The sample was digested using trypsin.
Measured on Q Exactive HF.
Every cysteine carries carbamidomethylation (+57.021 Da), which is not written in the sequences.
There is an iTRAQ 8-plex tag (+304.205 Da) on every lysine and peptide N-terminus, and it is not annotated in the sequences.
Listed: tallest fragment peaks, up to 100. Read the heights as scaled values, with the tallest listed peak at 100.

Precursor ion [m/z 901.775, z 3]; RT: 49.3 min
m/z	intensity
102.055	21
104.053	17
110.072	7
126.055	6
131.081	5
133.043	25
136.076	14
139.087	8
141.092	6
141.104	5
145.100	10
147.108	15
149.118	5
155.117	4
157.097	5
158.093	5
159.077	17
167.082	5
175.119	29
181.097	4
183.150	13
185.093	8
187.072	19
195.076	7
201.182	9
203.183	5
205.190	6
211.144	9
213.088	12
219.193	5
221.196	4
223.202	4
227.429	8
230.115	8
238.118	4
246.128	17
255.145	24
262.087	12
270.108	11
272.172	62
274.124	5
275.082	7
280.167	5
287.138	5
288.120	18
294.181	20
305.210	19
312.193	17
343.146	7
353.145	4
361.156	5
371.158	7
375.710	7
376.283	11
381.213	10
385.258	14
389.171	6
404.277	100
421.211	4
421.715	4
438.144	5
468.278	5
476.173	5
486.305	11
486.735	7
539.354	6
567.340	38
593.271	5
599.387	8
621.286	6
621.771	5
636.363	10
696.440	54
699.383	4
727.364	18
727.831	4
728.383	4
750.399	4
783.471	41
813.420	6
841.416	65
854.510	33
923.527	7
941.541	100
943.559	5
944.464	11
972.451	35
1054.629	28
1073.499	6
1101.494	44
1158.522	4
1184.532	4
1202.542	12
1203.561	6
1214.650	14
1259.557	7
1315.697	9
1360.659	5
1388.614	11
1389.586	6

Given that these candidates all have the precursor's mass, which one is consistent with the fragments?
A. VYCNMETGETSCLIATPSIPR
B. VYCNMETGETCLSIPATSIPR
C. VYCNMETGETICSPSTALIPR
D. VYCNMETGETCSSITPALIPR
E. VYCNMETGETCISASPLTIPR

Candidate E. Matching b and y ions: 15 for A, 17 for B, 16 for C, 15 for D and 21 for E.

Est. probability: 99%
Fragment assignments: 102.055 Imm-E; 104.053 Imm-M; 131.081 internal-TG-CO; 133.043 Imm-C(cam); 136.076 Imm-Y; 157.097 internal-SP-CO; 158.093 y1-NH3; 159.077 internal-TG; 167.082 internal-SP-H2O; 175.119 y1; 183.150 internal-PL-CO; 185.093 internal-SP; 187.072 internal-GE; 211.144 internal-PL; 246.128 internal-CI-CO; 255.145 y2-NH3; 262.087 internal-TC; 270.108 internal-ETG-H2O; 272.172 y2; 274.124 internal-CI; 275.082 internal-CN; 288.120 internal-ETG; 294.181 internal-PLT-H2O; 305.210 intact tag; 312.193 internal-PLT; 343.146 internal-CIS-H2O; 361.156 internal-CIS; 376.283 a1; 385.258 y3; 404.277 b1; 438.144 internal-YCN; 486.305 y4; 539.354 a2; 567.340 b2; 599.387 y5; 696.440 y6; 699.383 a3; 727.364 b3; 783.471 y7; 813.420 a4; 841.416 b4; 854.510 y8; 923.527 y9-H2O; 941.541 y9; 944.464 a5; 972.451 b5; 1054.629 y10; 1073.499 a6; 1101.494 b6; 1184.532 b7-H2O; 1202.542 b7; 1214.650 y11; 1259.557 b8; 1315.697 y12; 1388.614 b9